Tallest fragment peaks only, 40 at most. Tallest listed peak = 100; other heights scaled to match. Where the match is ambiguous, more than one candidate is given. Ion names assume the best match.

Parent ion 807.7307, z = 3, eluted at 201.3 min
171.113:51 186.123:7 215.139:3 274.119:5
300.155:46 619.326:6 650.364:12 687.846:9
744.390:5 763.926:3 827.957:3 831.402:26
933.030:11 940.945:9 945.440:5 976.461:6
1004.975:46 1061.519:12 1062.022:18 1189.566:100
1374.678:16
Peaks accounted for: y(5) (619.326), y(7) +PD (831.402), y(8) +N (945.440), y(10) +PF (1189.566), y(12) +GK (1374.678), y(12)^2 (687.846), y(13)^2 +L (744.390), y(16)^2 +DDY (940.945), y(17)^2 +A (976.461), y(18)^2 +G (1004.975), y(19)^2 +L (1061.519), b(2) +GL (171.113), b(3) +E (300.155), internal GK (186.123), y(19)^2 iso1 (1062.022)
Proposed peptide: GLELGADDYLGKPFNPDELMAR
P(correct): 99%
Molecular formula: C107H165N27O35S
Calculated monoisotopic mass: 2420.1682 Da
Share of listed intensity explained: 91%
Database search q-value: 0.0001
Source protein: DNA-binding dual transcriptional regulator OmpR (ompR, Q88R87)
Organism: Pseudomonas putida

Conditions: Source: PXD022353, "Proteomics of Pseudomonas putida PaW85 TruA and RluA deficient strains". Sample organism: Pseudomonas putida KT2440. Conditions of this sample: strain: PaW85 (KT2440 isogenic); material: whole cells; genotype: truA deletion; medium: M9 glucose + casamino acids; time: mid-log phase. For digestion, trypsin was used. Measured on LTQ Orbitrap XL.